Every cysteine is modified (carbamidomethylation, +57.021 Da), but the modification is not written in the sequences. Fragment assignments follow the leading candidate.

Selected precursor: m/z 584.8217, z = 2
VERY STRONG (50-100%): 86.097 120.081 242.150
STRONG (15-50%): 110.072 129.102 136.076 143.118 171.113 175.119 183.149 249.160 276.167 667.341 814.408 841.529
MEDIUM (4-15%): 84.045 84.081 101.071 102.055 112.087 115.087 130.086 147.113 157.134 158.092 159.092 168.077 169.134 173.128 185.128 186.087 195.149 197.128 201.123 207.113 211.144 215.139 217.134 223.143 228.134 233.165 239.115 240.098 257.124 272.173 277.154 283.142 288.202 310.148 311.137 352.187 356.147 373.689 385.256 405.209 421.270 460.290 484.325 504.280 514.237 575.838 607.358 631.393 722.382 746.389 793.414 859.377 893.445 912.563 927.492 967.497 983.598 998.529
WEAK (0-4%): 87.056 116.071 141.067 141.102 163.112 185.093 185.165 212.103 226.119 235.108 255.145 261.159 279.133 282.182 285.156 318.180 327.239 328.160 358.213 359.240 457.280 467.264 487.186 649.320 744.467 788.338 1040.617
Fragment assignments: 175.119 -> y1, 276.167 -> y2, 405.209 -> y3, 504.280 -> y4, 667.341 -> y5, 814.408 -> y6, 927.492 -> y7, 998.529 -> y8, 171.113 -> b2, 242.150 -> b3, 158.092 -> y1-NH3, 143.118 -> a2, 157.134 -> int LA-CO, 185.128 -> int LA, 233.165 -> int LF-CO, 261.159 -> int LF, 283.142 -> int FY-CO, 311.137 -> int FY, 84.045 -> immonium E-H2O, 86.097 -> immonium L/I, 102.055 -> immonium E, 112.087 -> immonium R-NH3, 120.081 -> immonium F, 136.076 -> immonium Y
Potential peptides: {"GLALFYVETR": "99%"}
Modified residues: none | Molecular formula: C55H85N13O15 | Precursor error: +0.0 ppm | Intensity explained: 53% | Bond coverage: 8 of 9 | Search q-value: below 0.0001
Likely interfering peptide: QGAAPLFVLPR/2 at m/z 584.85, with 186.087 -> b2, 257.124 -> b3, 272.173 -> y2, 328.160 -> b4, 385.256 -> y3, 484.325 -> y4, 631.393 -> y5, 841.529 -> y7, 912.563 -> y8, 983.598 -> y9

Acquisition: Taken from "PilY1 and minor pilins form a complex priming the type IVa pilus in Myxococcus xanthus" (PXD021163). The biological source of the sample is Myxococcus xanthus DK 1622. Experimental condition: strain: DK1622 derivative. Proteins were digested with trypsin. Data acquired on Q Exactive.